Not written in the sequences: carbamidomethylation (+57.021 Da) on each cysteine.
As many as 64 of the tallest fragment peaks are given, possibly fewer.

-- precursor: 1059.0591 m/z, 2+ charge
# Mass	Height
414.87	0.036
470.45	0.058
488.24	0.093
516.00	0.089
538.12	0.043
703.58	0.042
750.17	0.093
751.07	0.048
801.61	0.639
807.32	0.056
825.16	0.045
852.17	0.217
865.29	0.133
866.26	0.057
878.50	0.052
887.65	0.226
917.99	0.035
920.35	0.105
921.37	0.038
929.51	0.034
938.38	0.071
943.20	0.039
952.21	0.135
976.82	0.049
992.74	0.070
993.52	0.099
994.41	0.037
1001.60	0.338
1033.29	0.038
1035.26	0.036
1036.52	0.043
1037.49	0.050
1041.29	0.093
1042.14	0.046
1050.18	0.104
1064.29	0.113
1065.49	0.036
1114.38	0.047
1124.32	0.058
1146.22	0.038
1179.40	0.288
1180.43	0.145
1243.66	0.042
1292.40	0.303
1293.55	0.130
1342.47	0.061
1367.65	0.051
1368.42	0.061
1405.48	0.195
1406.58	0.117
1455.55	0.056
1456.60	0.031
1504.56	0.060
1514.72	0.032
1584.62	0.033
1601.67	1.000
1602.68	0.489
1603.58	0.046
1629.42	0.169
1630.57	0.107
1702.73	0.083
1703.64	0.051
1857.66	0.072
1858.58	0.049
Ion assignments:
- y4, 488.24
- y6, 750.17
- y7, 865.29
- y8, 993.52
- y9, 1064.29
- y10, 1179.40
- y11, 1292.40
- y12, 1405.48
- y13, 1504.56
- y14, 1601.67
- y14^2+, 801.61
- y15, 1702.73
- y15^2+, 852.17
- y16^2+, 887.65
- y17^2+, 952.21
- y18^2+, 1001.60
- b4, 414.87
- b5, 516.00
- b8, 825.16
- b9, 938.38
- b11, 1124.32
- b13, 1367.65
- b14, 1514.72
- b15, 1629.42
- b17, 1857.66
- y14-NH3, 1584.62
- b8-H2O, 807.32
- b9-H2O, 920.35
- b10-H2O, 1035.26
- parent-H2O^2+, 1050.18
- y6 13C, 751.07
- y7 13C, 866.26
- b9-H2O 13C, 921.37
- y8 13C, 994.41
- y9 13C, 1065.49
- y10 13C, 1180.43
- y11 13C, 1293.55
- y12 13C, 1406.58
- y14 13C, 1602.68
- b15 13C, 1630.57
- y15 13C, 1703.64
- b17 13C, 1858.58
Hits:
1. DVEATPVLLDAKDFDEVLK | 0.99
Modifications: none
Molecular formula: C95H153N21O33
Calculated mass: 2116.0940 Da
Mass error: +4.6 ppm
Cleavages seen: 16 of 18
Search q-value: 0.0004
Species: Trichococcus patagoniensis
Order taken from the database: E16-V17, L18-K19

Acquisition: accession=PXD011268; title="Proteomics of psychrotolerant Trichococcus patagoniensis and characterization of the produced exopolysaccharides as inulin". The sample was sourced from Trichococcus patagoniensis. The protein sample was treated with trypsin for digestion. Instrument: LTQ Orbitrap, CID. Fragment m/z values are accurate only to about 0.5.